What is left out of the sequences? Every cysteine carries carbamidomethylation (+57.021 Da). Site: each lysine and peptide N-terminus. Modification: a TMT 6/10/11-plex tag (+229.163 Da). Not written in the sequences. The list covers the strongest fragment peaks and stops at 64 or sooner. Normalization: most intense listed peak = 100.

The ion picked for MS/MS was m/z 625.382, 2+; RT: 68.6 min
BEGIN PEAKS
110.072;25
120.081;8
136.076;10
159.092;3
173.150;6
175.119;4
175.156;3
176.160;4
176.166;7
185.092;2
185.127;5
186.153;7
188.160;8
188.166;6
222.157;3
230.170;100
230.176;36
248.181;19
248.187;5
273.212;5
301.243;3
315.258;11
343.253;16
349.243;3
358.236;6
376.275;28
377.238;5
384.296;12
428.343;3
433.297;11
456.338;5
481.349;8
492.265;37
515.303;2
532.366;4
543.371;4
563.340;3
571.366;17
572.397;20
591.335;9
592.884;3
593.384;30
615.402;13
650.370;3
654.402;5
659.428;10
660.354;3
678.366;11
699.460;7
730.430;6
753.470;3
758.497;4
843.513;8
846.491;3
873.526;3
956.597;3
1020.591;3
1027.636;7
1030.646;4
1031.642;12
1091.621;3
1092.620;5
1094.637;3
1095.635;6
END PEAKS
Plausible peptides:
1. FDVSPVK [99%]
Chemical formula: C53[13C]8H98N10[15N]2O15; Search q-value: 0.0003; Protein match: Vacuolar protein sorting-associated protein 41 homolog (VPS41, P49754); Position in protein: 80-86; Taxon: Homo sapiens; Observed mass: 1248.749 Da; Order taken from the database: P5-V6
Assigned peaks:
BEGIN PEAKS
110.072;25 "n/a"
120.081;8 "Imm-F"
136.076;10 "n/a"
159.092;3 "n/a"
173.150;6 "n/a"
175.119;4 "n/a"
175.156;3 "n/a"
176.160;4 "n/a"
176.166;7 "n/a"
185.092;2 "n/a"
185.127;5 "n/a"
186.153;7 "n/a"
188.160;8 "n/a"
188.166;6 "n/a"
222.157;3 "n/a"
230.170;100 "intact tag"
230.176;36 "n/a"
248.181;19 "n/a"
248.187;5 "n/a"
273.212;5 "n/a"
301.243;3 "n/a"
315.258;11 "n/a"
343.253;16 "n/a"
349.243;3 "a1+"
358.236;6 "n/a"
376.275;28 "y1+"
377.238;5 "b1+"
384.296;12 "n/a"
428.343;3 "n/a"
433.297;11 "n/a"
456.338;5 "n/a"
481.349;8 "n/a"
492.265;37 "b2+"
515.303;2 "n/a"
532.366;4 "n/a"
543.371;4 "n/a"
563.340;3 "a3+"
571.366;17 "n/a"
572.397;20 "y3+"
591.335;9 "b3+"
592.884;3 "n/a"
593.384;30 "n/a"
615.402;13 "n/a"
650.370;3 "a4+"
654.402;5 "n/a"
659.428;10 "y4+"
660.354;3 "b4-H2O+"
678.366;11 "b4+"
699.460;7 "n/a"
730.430;6 "n/a"
753.470;3 "n/a"
758.497;4 "y5+"
843.513;8 "n/a"
846.491;3 "n/a"
873.526;3 "y6+"
956.597;3 "n/a"
1020.591;3 "n/a"
1027.636;7 "n/a"
1030.646;4 "n/a"
1031.642;12 "n/a"
1091.621;3 "n/a"
1092.620;5 "n/a"
1094.637;3 "n/a"
1095.635;6 "n/a"
END PEAKS

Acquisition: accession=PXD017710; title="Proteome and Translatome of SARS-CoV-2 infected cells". The sample was sourced from Homo sapiens. Protein digestion was performed with trypsin. Mass spectrometer Q Exactive HF, fragmentation HCD.